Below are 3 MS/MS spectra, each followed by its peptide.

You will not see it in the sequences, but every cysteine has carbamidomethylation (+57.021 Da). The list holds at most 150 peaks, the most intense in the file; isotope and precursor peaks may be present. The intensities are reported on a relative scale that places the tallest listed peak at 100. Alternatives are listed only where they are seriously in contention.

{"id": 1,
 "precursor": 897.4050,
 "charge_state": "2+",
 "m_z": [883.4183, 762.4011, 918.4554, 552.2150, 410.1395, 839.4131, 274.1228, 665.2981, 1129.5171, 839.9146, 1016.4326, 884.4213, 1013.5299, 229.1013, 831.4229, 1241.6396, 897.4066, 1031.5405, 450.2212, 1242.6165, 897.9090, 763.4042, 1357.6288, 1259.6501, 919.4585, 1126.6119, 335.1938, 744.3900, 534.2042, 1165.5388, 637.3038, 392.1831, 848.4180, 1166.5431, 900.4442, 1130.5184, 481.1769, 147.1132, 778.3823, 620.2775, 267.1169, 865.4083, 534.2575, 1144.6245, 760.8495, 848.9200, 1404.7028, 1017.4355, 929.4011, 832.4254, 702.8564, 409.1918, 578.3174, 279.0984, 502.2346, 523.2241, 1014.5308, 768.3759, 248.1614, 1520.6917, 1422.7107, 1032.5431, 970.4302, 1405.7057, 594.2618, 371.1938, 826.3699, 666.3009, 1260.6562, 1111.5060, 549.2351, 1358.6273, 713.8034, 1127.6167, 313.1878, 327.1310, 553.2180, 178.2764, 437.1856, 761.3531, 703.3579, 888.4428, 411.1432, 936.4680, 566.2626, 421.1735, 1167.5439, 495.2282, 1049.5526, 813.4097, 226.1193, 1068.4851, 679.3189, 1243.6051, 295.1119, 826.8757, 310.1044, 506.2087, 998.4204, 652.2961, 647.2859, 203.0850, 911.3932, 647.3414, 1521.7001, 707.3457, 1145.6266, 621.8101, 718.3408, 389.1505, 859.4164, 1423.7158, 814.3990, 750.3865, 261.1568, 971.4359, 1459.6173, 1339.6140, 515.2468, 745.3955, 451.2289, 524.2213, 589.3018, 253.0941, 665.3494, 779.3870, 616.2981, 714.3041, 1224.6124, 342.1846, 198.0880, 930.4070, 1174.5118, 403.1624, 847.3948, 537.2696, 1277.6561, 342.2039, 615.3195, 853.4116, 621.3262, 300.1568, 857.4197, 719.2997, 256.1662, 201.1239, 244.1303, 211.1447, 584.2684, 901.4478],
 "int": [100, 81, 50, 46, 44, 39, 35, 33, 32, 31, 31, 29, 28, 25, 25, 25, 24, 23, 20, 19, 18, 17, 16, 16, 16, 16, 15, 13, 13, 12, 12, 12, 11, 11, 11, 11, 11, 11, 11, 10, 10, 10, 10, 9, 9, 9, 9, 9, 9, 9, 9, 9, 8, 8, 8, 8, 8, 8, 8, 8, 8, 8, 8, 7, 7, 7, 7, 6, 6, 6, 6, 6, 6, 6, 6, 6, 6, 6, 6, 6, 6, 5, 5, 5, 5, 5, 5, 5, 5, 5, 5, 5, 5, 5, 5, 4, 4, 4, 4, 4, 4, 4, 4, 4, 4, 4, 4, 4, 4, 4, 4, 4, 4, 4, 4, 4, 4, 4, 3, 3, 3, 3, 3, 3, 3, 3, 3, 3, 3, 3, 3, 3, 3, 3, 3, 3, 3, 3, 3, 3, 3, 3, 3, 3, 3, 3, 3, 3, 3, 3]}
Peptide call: AAMYDIISS[Phospho]PSKDSTK
Est. probability: 0.98
Fragment ions:
m/z 147.1132: y1
m/z 248.1614: y2
m/z 335.1938: y3
m/z 450.2212: y4
m/z 578.3174: y5
m/z 665.3494: y6
m/z 762.4011: y7
m/z 929.4011: y8
m/z 1016.4326: y9
m/z 1129.5171: y10
m/z 621.8101: y11 2+
m/z 1357.6288: y12
m/z 679.3189: y12 2+
m/z 1520.6917: y13
m/z 760.8495: y13 2+
m/z 826.3699: y14 2+
m/z 274.1228: b3
m/z 437.1856: b4
m/z 552.2150: b5
m/z 665.2981: b6
m/z 778.3823: b7
m/z 865.4083: b8
m/z 1459.6173: b13
m/z 647.3414: y6-H2O
m/z 744.3900: y7-H2O
m/z 831.4229: y8-H3PO4
m/z 911.3932: y8-H2O
m/z 918.4554: y9-H3PO4
m/z 998.4204: y9-H2O
m/z 1031.5405: y10-H3PO4
m/z 1111.5060: y10-H2O
m/z 1144.6245: y11-H3PO4
m/z 1259.6501: y12-H3PO4
m/z 1339.6140: y12-H2O
m/z 1422.7107: y13-H3PO4
m/z 534.2042: b5-H2O
m/z 647.2859: b6-H2O
m/z 409.1918: a4
m/z 524.2213: a5
m/z 637.3038: a6
m/z 750.3865: a7
m/z 848.4180: precursor-H3PO4 2+
m/z 897.4066: precursor 2+
m/z 201.1239: int IS
m/z 203.0850: int AM
m/z 244.1303: int KD
m/z 267.1169: int MY-CO
m/z 279.0984: int YD
m/z 295.1119: int MY
m/z 313.1878: int PSK
m/z 342.2039: int DII
m/z 392.1831: int YDI
m/z 410.1395: int MYD
m/z 481.1769: int AMYD
m/z 515.2468: int PSKDS
m/z 523.2241: int MYDI
m/z 616.2981: int PSKDST
m/z 411.1432: int MYD M+1
m/z 451.2289: y4 M+1
m/z 553.2180: b5 M+1
m/z 666.3009: b6 M+1
m/z 745.3955: y7-H2O M+1
m/z 761.3531: y13 2+ M+1
m/z 763.4042: y7 M+1
m/z 779.3870: b7 M+1
m/z 826.8757: y14 2+ M+1
m/z 832.4254: y8-H3PO4 M+1
m/z 848.9200: precursor-H3PO4 2+ M+1
m/z 897.9090: precursor 2+ M+1
m/z 919.4585: y9-H3PO4 M+1
m/z 930.4070: y8 M+1
m/z 1017.4355: y9 M+1
m/z 1032.5431: y10-H3PO4 M+1
m/z 1130.5184: y10 M+1
m/z 1145.6266: y11-H3PO4 M+1
m/z 1260.6562: y12-H3PO4 M+1
m/z 1358.6273: y12 M+1
m/z 1423.7158: y13-H3PO4 M+1
m/z 1521.7001: y13 M+1

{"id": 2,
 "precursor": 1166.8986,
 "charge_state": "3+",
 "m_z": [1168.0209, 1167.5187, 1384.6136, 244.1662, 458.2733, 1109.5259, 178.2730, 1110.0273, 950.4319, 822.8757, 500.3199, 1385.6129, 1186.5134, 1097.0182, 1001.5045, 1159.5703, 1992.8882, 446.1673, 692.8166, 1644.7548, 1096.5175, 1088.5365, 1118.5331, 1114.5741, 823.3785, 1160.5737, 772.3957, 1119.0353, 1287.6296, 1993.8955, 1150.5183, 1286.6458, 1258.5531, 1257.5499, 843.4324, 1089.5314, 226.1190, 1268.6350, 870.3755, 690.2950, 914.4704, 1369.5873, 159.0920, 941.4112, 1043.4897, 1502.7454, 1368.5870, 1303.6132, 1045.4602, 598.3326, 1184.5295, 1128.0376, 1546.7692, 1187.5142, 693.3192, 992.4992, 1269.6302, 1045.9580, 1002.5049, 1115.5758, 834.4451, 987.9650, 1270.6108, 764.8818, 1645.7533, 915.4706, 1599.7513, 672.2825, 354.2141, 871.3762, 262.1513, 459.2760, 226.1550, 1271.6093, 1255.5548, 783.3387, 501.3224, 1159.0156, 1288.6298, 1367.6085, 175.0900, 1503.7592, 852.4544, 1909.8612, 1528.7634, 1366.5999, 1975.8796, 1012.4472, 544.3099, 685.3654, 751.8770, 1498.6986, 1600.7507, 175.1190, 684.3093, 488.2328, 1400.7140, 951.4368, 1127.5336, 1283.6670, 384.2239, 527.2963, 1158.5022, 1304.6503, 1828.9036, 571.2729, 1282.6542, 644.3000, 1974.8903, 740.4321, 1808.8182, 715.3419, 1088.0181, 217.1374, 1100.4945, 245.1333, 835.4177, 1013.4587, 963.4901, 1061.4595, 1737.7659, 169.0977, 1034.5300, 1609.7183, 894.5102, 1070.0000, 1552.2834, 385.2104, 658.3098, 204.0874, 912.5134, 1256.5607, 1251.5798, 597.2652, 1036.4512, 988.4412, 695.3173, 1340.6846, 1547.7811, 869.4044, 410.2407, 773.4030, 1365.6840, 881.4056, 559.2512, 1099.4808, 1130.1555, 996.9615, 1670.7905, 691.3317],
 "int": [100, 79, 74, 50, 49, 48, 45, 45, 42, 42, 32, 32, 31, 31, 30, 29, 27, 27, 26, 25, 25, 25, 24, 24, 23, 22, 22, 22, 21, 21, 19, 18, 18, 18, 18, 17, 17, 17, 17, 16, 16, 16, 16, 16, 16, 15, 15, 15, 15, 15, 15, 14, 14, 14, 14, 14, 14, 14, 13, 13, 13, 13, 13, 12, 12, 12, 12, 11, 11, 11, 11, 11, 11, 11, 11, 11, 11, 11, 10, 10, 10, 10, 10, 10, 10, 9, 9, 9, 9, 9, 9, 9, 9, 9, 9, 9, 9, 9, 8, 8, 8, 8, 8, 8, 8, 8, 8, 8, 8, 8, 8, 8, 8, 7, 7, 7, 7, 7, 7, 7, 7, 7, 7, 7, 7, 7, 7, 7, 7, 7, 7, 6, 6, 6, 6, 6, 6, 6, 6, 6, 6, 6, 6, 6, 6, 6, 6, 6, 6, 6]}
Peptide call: INKTSPVTASDPAGPSYAAATLQASSAASSAS[Phospho]PVSR
Est. probability: 0.98
Fragment ions:
m/z 175.1190: y1
m/z 262.1513: y2
m/z 458.2733: y4
m/z 783.3387: y7
m/z 870.3755: y8
m/z 941.4112: y9
m/z 1012.4472: y10
m/z 1099.4808: y11
m/z 1186.5134: y12
m/z 1257.5499: y13
m/z 1498.6986: y15
m/z 1599.7513: y16
m/z 1670.7905: y17
m/z 544.3099: b5
m/z 740.4321: b7
m/z 912.5134: b9
m/z 1114.5741: b11
m/z 1828.9036: b19
m/z 598.3326: y6-H3PO4
m/z 685.3654: y7-H3PO4
m/z 772.3957: y8-H3PO4
m/z 843.4324: y9-H3PO4
m/z 914.4704: y10-H3PO4
m/z 1001.5045: y11-H3PO4
m/z 1088.5365: y12-H3PO4
m/z 1159.5703: y13-H3PO4
m/z 1287.6296: y14-H3PO4
m/z 1367.6085: y14-H2O
m/z 1368.5870: y14-NH3
m/z 684.3093: y14-H2O 2+
m/z 1400.7140: y15-H3PO4
m/z 1100.4945: y23-NH3 2+
m/z 894.5102: b9-H2O
m/z 226.1190: int PAG
m/z 385.2104: int TSPV
m/z 571.2729: int PVTASD
m/z 459.2760: y4 M+1
m/z 773.4030: y8-H3PO4 M+1
m/z 871.3762: y8 M+1
m/z 915.4706: y10-H3PO4 M+1
m/z 1002.5049: y11-H3PO4 M+1
m/z 1013.4587: y10 M+1
m/z 1089.5314: y12-H3PO4 M+1
m/z 1115.5758: b11 M+1
m/z 1160.5737: y13-H3PO4 M+1
m/z 1187.5142: y12 M+1
m/z 1258.5531: y13 M+1
m/z 1288.6298: y14-H3PO4 M+1
m/z 1369.5873: y14-NH3 M+1
m/z 1600.7507: y16 M+1

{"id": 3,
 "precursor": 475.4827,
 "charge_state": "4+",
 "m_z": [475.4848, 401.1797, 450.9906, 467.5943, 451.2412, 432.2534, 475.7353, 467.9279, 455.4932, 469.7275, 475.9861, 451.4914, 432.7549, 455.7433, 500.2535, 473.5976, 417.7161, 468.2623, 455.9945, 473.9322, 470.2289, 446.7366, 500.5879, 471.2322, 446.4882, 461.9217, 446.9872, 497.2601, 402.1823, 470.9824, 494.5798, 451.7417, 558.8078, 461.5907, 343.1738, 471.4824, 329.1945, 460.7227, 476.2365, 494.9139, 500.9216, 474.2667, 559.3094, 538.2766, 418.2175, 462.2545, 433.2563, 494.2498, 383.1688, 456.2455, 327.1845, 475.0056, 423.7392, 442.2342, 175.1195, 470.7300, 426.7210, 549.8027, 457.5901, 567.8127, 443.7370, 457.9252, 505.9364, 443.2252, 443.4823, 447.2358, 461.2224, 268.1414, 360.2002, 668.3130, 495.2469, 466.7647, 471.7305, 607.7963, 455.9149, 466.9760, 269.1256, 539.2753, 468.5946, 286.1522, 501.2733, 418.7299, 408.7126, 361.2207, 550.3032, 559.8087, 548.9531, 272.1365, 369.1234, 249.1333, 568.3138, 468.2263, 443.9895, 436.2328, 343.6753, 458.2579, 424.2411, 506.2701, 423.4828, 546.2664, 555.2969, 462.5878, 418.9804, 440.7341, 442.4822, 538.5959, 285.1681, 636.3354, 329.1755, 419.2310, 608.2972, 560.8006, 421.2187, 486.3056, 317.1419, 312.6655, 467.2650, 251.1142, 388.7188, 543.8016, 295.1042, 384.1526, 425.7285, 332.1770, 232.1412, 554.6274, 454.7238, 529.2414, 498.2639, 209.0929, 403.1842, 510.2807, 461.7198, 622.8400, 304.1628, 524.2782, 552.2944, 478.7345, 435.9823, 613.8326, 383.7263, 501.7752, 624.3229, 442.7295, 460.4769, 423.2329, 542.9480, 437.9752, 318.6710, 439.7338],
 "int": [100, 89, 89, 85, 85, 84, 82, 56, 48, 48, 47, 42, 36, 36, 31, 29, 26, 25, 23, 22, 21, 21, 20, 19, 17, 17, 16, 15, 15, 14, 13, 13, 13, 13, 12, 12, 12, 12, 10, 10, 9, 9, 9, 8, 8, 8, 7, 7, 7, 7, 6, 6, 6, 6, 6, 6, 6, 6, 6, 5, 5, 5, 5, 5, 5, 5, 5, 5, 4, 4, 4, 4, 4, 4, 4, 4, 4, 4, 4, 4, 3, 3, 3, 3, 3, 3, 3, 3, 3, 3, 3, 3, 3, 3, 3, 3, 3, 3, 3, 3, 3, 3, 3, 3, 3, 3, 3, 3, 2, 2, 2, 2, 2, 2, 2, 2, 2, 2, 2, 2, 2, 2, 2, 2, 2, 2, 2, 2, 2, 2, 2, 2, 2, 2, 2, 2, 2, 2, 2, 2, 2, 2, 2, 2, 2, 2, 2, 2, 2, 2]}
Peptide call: ERDQRPSS[Phospho]PIRHQGR
Est. probability: 0.95
Fragment ions:
m/z 175.1195: y1
m/z 232.1412: y2
m/z 360.2002: y3
m/z 497.2601: y4
m/z 249.1333: y4 2+
m/z 327.1845: y5 2+
m/z 383.7263: y6 2+
m/z 432.2534: y7 2+
m/z 607.7963: y10 2+
m/z 500.2535: y12 3+
m/z 538.5959: y13 3+
m/z 443.2252: y14 4+
m/z 286.1522: b2
m/z 401.1797: b3
m/z 529.2414: b4
m/z 343.1738: b5 2+
m/z 468.2263: b11 3+
m/z 636.3354: y5-NH3
m/z 318.6710: y5-NH3 2+
m/z 423.7392: y7-NH3 2+
m/z 466.7647: y8-H3PO4 2+
m/z 510.2807: y9-H3PO4 2+
m/z 558.8078: y10-H3PO4 2+
m/z 268.1414: b2-H2O
m/z 269.1256: b2-NH3
m/z 383.1688: b3-H2O
m/z 384.1526: b3-NH3
m/z 668.3130: b5-NH3
m/z 469.7275: b8-H3PO4 2+
m/z 450.9906: precursor-H3PO4 4+
m/z 470.9824: precursor-H2O 4+
m/z 475.4848: precursor 4+
m/z 272.1365: int RD
m/z 285.1681: int QR
m/z 343.6753: b5 2+ M+1
m/z 402.1823: b3 M+1
m/z 403.1842: b3 M+2
m/z 424.2411: y7-NH3 2+ M+1
m/z 432.7549: y7 2+ M+1
m/z 433.2563: y7 2+ M+2
m/z 443.4823: y14 4+ M+1
m/z 443.7370: y14 4+ M+2
m/z 443.9895: y14 4+ M+3
m/z 451.2412: precursor-H3PO4 4+ M+1
m/z 451.4914: precursor-H3PO4 4+ M+2
m/z 451.7417: precursor-H3PO4 4+ M+3
m/z 467.2650: y8-H3PO4 2+ M+1
m/z 470.2289: b8-H3PO4 2+ M+1
m/z 470.7300: b8-H3PO4 2+ M+2
m/z 471.2322: precursor-H2O 4+ M+1
m/z 471.4824: precursor-H2O 4+ M+2
m/z 471.7305: precursor-H2O 4+ M+3
m/z 475.7353: precursor 4+ M+1
m/z 475.9861: precursor 4+ M+2
m/z 476.2365: precursor 4+ M+3
m/z 498.2639: y4 M+1
m/z 500.5879: y12 3+ M+1
m/z 500.9216: y12 3+ M+2
m/z 559.3094: y10-H3PO4 2+ M+1
m/z 559.8087: y10-H3PO4 2+ M+2
m/z 608.2972: y10 2+ M+1

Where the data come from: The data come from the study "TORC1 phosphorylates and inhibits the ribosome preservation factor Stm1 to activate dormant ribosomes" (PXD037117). Species listed for the study: Saccharomyces cerevisiae and Homo sapiens. Which instrument? Orbitrap Fusion Lumos.